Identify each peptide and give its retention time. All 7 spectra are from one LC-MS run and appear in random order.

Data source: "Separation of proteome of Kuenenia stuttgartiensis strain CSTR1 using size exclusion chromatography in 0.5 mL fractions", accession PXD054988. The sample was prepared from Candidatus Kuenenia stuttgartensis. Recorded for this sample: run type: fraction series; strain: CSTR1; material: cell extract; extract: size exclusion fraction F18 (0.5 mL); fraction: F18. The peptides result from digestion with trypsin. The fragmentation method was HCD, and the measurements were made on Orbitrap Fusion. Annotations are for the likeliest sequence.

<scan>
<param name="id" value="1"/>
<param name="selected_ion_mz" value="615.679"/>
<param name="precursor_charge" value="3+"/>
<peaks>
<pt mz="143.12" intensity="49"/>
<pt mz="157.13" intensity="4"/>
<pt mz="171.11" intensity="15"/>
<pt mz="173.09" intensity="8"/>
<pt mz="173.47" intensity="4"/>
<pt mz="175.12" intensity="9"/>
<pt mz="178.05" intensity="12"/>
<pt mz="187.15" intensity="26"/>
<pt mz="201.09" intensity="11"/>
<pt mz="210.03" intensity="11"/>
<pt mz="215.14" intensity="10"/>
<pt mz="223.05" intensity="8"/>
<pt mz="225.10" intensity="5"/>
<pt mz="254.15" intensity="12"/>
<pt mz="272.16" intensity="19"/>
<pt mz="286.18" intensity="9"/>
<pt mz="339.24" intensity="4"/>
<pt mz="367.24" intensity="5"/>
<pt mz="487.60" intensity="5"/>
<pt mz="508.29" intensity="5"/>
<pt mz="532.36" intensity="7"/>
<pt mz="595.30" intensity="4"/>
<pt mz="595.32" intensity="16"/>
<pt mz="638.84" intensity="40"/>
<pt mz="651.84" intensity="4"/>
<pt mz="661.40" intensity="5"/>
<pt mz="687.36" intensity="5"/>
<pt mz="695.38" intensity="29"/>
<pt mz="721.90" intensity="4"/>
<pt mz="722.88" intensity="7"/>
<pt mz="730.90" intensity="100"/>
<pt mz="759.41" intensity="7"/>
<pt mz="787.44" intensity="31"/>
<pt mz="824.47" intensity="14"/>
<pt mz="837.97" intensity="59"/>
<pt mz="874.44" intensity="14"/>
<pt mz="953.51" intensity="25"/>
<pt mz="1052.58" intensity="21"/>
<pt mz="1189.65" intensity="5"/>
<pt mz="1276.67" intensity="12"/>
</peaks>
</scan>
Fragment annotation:
ion	m/z
a(2)+	143.12
b(2)+	171.11
y(1)+	175.12
internal IT-CO	187.15
internal IT	215.14
internal SH	225.10
b(3)-H2O+	254.15
b(3)+	272.16
internal TIA	286.18
b(4)-H2O+	367.24
y(4)+	532.36
y(9)++	595.32
y(10)++	638.84
y(5)+	661.40
y(11)++	695.38
y(12)-H2O++	721.90
y(12)++	730.90
y(13)++	787.44
y(6)+	824.47
y(14)++	837.97
y(7)+	953.51
y(8)+	1052.58
y(10)+	1276.67
Proposed sequence: GITIAISHVEYETKKR - high
RT (min): 21.0

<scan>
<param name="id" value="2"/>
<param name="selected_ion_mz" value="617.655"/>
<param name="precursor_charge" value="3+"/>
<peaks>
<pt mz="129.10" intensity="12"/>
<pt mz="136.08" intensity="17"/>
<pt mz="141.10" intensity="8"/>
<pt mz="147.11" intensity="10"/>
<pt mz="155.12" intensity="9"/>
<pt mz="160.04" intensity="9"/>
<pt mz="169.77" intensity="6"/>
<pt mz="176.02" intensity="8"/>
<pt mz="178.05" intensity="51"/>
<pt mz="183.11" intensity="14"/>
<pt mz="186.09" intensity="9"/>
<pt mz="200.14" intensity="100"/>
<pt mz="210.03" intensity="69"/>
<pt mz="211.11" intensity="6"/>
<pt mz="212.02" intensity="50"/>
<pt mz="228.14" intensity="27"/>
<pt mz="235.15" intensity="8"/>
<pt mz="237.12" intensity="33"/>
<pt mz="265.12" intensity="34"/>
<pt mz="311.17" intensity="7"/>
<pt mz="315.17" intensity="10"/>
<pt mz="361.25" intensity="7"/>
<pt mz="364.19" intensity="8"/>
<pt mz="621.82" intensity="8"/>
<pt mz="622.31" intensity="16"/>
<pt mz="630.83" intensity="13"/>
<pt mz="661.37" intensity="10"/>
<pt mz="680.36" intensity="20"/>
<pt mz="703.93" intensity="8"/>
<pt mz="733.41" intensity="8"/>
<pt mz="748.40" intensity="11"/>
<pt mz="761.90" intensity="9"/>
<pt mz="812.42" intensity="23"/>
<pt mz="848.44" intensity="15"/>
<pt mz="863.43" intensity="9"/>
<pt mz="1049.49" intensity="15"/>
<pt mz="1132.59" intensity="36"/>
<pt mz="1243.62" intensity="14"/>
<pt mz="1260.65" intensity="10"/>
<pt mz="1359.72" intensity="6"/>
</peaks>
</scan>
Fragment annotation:
ion	m/z
y(1)-H2O+	129.10
Y immonium	136.08
y(1)+	147.11
a(2)+	200.14
b(2)-NH3+	211.11
b(2)+	228.14
internal TY-CO	237.12
internal TY	265.12
b(3)-H2O+	311.17
y(3)+	361.25
internal TYV	364.19
y(11)-H2O++	621.82
y(11)-NH3++	622.31
y(11)++	630.83
y(12)++	680.36
y(6)+	733.41
y(13)++	761.90
y(14)++	812.42
y(7)+	848.44
y(10)+	1132.59
y(11)-NH3+	1243.62
y(11)+	1260.65
y(12)+	1359.72
Proposed sequence: NITYVQGNLDDKETLK - high
Another precursor seems to contribute: GQDADSPIFER, charge 2, m/z 617.79; its peaks: b(2)+ 186.09, y(5)+ 661.37, y(6)+ 748.40, y(7)+ 863.43, y(9)+ 1049.49
RT (min): 20.0

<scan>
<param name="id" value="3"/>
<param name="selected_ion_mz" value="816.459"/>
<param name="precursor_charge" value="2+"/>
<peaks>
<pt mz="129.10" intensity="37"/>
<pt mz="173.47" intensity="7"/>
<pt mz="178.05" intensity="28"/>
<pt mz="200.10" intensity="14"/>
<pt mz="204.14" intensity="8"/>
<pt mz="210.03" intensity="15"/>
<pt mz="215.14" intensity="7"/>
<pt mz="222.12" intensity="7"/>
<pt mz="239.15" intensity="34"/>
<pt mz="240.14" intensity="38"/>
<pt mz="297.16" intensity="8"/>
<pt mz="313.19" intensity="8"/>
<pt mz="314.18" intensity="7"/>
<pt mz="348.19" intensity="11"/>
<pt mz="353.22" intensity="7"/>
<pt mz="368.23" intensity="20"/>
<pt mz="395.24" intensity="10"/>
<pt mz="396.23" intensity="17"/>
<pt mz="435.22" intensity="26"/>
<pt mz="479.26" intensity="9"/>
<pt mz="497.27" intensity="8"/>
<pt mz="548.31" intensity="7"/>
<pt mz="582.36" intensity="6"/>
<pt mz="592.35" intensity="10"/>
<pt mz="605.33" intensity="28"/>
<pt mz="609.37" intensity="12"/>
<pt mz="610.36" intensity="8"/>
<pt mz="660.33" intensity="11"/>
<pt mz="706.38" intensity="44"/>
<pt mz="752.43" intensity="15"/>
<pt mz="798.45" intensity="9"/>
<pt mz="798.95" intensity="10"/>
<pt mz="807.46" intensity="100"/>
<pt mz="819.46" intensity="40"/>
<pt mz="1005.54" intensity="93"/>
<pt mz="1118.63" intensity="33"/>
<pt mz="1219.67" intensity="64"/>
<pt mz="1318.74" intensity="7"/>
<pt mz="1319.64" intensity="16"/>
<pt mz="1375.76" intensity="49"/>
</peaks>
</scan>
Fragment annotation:
ion	m/z
y(1)-H2O+	129.10
y(2)+	204.14
internal TI	215.14
b(2)-H2O+	239.15
b(2)-NH3+	240.14
b(3)-NH3+	297.16
b(3)+	314.18
y(4)+	348.19
b(4)-H2O+	395.24
b(4)-NH3+	396.23
y(5)+	435.22
b(5)-NH3+	497.27
y(6)+	548.31
y(7)+	605.33
b(6)-H2O+	609.37
b(6)-NH3+	610.36
y(8)+	706.38
y(15)++	752.43
precursor-H2O++	807.46
y(9)+	819.46
y(10)+	1005.54
y(11)+	1118.63
y(12)+	1219.67
y(13)+	1318.74
y(14)+	1375.76
Proposed sequence: QKGVTIWLTGLSGSGK - high
RT (min): 26.6

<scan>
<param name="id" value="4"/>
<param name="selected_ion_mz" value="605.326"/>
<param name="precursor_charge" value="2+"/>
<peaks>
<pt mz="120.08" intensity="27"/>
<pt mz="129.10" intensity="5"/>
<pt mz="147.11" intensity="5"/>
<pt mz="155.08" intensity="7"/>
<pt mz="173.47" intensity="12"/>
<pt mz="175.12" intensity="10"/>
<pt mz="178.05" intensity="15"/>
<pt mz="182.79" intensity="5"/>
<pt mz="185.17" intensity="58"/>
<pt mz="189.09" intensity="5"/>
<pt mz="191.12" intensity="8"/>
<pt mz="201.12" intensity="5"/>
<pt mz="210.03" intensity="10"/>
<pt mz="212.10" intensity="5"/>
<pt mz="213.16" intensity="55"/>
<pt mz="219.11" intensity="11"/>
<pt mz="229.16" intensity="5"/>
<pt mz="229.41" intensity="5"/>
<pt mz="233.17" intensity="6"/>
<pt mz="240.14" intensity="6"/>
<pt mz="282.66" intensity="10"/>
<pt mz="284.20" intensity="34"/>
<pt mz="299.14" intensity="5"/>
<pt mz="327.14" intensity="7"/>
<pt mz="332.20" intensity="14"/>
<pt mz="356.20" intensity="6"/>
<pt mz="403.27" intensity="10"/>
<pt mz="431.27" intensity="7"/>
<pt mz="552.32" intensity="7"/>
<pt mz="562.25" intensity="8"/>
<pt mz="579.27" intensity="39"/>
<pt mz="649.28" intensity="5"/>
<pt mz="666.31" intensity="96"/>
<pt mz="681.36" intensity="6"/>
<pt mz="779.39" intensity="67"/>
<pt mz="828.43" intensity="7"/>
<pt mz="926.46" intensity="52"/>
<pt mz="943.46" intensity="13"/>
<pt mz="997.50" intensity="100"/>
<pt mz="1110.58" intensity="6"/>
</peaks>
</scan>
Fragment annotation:
ion	m/z
F immonium	120.08
y(1)+	175.12
a(2)+	185.17
internal AF-CO	191.12
internal IS	201.12
b(2)+	213.16
internal AF	219.11
b(3)+	284.20
internal LAF	332.20
a(4)+	403.27
b(4)+	431.27
y(4)-NH3+	562.25
y(4)+	579.27
y(5)-NH3+	649.28
y(5)+	666.31
y(6)+	779.39
y(7)+	926.46
y(8)+	997.50
y(9)+	1110.58
Proposed sequence: VLAFISPFC[Carbamidomethyl]R - high
RT (min): 29.6

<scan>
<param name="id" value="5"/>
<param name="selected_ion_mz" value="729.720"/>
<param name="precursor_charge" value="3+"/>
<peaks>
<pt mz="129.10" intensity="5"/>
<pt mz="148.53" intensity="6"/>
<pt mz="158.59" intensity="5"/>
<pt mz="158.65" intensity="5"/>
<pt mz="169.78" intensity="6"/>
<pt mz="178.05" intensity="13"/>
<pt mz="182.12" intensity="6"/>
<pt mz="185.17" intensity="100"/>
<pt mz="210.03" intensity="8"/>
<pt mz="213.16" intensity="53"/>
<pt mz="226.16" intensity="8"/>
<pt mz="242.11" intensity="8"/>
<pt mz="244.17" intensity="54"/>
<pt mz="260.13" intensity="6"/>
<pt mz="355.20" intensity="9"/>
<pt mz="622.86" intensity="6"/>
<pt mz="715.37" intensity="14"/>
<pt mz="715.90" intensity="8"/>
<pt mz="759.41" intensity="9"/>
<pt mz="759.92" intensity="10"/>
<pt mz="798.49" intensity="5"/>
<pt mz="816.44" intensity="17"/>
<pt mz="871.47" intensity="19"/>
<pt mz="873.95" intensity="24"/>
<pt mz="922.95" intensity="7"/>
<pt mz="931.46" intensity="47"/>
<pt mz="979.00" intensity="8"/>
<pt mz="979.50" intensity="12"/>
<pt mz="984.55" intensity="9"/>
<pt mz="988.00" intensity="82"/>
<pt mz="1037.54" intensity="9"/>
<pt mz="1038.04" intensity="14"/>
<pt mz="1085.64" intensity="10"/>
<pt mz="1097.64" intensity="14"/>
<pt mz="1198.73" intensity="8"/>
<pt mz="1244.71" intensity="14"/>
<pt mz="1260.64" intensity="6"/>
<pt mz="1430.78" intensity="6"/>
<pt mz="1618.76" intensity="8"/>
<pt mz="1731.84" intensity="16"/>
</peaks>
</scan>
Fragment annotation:
ion	m/z
y(1)-H2O+	129.10
a(2)+	185.17
b(2)+	213.16
y(2)-H2O+	226.16
internal PSG	242.11
y(2)+	244.17
y(3)-H2O+	355.20
y(11)++	622.86
y(7)+	715.37
y(12)++	715.90
y(13)++	759.41
y(13)++ M+1	759.92
y(14)++	816.44
y(8)+	871.47
y(15)++	873.95
y(16)-NH3++	922.95
y(16)++	931.46
y(17)-H2O++	979.00
y(17)-NH3++	979.50
y(9)+	984.55
y(17)++	988.00
y(18)++	1037.54
y(18)++ M+1	1038.04
y(10)+	1097.64
y(11)+	1244.71
y(12)+	1430.78
Proposed sequence: IVLDDNSWFLIRPSGTEPK - high
RT (min): 29.5

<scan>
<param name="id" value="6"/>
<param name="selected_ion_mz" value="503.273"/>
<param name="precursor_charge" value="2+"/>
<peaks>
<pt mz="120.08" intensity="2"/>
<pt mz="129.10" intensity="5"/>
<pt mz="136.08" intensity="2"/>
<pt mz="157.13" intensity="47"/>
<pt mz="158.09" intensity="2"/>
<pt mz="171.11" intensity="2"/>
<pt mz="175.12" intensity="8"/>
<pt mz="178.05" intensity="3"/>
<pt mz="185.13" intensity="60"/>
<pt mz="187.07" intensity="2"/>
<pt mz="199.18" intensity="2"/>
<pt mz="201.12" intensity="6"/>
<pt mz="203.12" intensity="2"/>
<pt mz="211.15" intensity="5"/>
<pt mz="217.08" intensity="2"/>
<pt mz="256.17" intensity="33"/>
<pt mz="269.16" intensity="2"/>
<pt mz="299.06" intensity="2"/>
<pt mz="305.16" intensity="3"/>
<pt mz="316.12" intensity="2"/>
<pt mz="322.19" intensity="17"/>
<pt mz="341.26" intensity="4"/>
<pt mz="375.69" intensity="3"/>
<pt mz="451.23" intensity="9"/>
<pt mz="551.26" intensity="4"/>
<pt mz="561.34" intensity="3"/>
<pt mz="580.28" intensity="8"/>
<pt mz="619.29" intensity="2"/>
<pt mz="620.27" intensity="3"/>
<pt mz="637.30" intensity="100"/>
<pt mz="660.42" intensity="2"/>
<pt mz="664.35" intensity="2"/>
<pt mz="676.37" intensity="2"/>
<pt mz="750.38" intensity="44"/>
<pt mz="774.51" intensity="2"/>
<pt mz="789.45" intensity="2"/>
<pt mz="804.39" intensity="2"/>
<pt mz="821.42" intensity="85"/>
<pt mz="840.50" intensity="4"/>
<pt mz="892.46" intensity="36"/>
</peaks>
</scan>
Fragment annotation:
ion	m/z
F immonium	120.08
a(2)+	157.13
y(1)-NH3+	158.09
internal LG	171.11
y(1)+	175.12
b(2)+	185.13
internal GE	187.07
b(3)+	256.17
y(2)-NH3+	305.16
internal GEE	316.12
y(2)+	322.19
y(6)++	375.69
y(3)+	451.23
y(4)+	580.28
y(5)-H2O+	619.29
y(5)-NH3+	620.27
y(5)+	637.30
y(6)+	750.38
y(7)-NH3+	804.39
y(7)+	821.42
y(8)+	892.46
Proposed sequence: LAALGEEFR - high
RT (min): 22.6

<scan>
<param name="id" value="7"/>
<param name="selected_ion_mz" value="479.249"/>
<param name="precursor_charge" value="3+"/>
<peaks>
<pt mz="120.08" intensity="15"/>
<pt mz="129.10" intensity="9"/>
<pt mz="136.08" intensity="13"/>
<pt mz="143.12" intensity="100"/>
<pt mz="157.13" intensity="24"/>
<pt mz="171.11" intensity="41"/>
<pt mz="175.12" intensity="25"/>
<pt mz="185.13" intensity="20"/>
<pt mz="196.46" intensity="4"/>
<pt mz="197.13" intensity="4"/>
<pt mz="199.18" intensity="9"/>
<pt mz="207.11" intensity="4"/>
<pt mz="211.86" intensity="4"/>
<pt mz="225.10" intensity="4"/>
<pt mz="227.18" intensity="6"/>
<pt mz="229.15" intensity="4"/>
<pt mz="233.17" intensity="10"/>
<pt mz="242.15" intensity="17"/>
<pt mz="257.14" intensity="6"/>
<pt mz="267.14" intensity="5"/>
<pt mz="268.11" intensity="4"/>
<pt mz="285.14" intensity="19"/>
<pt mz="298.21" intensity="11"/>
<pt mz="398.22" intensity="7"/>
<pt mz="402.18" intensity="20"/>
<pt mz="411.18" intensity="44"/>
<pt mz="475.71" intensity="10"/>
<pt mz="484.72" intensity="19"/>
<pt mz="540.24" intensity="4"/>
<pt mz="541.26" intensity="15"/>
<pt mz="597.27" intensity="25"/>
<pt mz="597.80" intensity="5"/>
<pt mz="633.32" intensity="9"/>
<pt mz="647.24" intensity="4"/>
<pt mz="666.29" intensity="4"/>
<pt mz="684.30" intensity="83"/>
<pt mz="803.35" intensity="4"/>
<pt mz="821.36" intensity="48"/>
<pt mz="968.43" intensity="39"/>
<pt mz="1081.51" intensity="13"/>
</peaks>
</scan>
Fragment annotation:
ion	m/z
F immonium	120.08
Y immonium	136.08
a(2)+	143.12
internal LA-CO	157.13
b(2)+	171.11
y(1)+	175.12
internal LA	185.13
internal II-CO	199.18
internal HS	225.10
internal II	227.18
b(3)+	242.15
internal FH-CO	257.14
internal FH	285.14
internal LAI	298.21
internal IFH	398.22
y(7)-H2O++	402.18
y(7)++	411.18
y(8)-H2O++	475.71
y(8)++	484.72
y(4)+	540.24
y(9)++	541.26
y(5)+	597.27
y(10)++	597.80
y(11)++	633.32
y(6)-H2O+	666.29
y(6)+	684.30
y(7)-H2O+	803.35
y(7)+	821.36
y(8)+	968.43
y(9)+	1081.51
Proposed sequence: GLAIIFHSGSYDR - high
RT (min): 24.7